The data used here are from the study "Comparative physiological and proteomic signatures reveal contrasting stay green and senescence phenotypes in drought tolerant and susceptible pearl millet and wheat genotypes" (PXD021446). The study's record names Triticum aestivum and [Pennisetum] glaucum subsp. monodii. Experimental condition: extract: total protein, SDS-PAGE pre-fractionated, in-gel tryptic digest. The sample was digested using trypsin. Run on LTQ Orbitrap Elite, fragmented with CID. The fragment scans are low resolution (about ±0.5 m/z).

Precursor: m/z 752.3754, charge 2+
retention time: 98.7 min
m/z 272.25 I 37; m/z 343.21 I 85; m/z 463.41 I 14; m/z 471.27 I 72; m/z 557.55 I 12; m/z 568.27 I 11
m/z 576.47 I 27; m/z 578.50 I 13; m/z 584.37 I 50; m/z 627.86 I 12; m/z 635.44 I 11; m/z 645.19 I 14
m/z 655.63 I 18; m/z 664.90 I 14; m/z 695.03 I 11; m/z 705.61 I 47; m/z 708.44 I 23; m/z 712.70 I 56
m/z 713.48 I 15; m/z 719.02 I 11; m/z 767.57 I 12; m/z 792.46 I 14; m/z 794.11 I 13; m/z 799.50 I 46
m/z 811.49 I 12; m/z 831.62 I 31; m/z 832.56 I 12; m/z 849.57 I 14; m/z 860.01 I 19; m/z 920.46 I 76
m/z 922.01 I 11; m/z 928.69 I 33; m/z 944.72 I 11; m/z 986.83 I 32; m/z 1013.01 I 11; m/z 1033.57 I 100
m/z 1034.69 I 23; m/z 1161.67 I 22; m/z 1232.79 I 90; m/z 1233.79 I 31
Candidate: [Acetyl]-SFADLESGALQAPR (0.99)
Modified residues: acetylation on the N-terminus
Calculated monoisotopic mass: 1502.7365 Da
Precursor mass error: -0.2 ppm
Bond coverage: 9 of 13
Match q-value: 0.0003
Observed mass: 1502.736 Da
Stretches of unproven order: S1-D4, P13-R14
Fragment annotation: y2 272.25; y3 343.21; b4 463.41; y4 471.27; b5 576.47; y5 584.37; y6 655.63; b6 705.61; y7 712.70; b7 792.46; y8 799.50; b8 849.57; b9 920.46; y9 928.69; b10 1033.57; b10 13C 1034.69; b11 1161.67; b12 1232.79; b12 13C 1233.79